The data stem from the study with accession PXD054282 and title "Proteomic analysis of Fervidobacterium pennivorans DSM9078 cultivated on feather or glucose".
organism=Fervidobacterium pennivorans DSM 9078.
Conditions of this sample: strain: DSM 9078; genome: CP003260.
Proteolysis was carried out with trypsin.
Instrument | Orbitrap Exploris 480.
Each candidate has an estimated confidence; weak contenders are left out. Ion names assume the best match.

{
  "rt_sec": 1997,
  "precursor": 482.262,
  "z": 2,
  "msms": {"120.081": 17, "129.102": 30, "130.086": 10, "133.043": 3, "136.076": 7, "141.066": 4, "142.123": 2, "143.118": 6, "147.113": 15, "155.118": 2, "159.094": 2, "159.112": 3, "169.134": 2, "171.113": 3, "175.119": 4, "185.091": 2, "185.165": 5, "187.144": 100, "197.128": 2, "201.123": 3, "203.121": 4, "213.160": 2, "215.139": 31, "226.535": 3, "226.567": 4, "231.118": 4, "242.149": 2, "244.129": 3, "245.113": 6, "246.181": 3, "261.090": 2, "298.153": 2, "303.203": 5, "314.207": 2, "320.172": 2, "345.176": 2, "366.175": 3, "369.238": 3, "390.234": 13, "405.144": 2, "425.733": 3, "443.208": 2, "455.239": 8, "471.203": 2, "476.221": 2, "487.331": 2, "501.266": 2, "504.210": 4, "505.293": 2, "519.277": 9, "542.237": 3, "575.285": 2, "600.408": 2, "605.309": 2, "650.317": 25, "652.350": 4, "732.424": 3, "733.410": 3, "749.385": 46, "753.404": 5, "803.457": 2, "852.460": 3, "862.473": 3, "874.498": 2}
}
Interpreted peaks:
ion	m/z
y1+	147.113
y2+	246.181
y3+	303.203
y4+	390.234
y5+	519.277
y6+	650.317
y7+	749.385
y8+	862.473
b2+	215.139
b3+	314.207
y1-H2O+	129.102
y1-NH3+	130.086
y5-H2O+	501.266
b2-H2O+	197.128
a2+	187.144
int LV-CO	185.165
int VM-CO	203.121
int LV	213.160
int VM	231.118
int SGV	244.129
int ME	261.090
int MESG	405.144
Interpretation: TLVMESGVK (secure)
Mods: none
Bond coverage: 8 of 8
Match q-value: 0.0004
From protein: Secondary thiamine-phosphate synthase enzyme (Ferpe_0008, H9U9H8)
Observed mass: 962.509 Da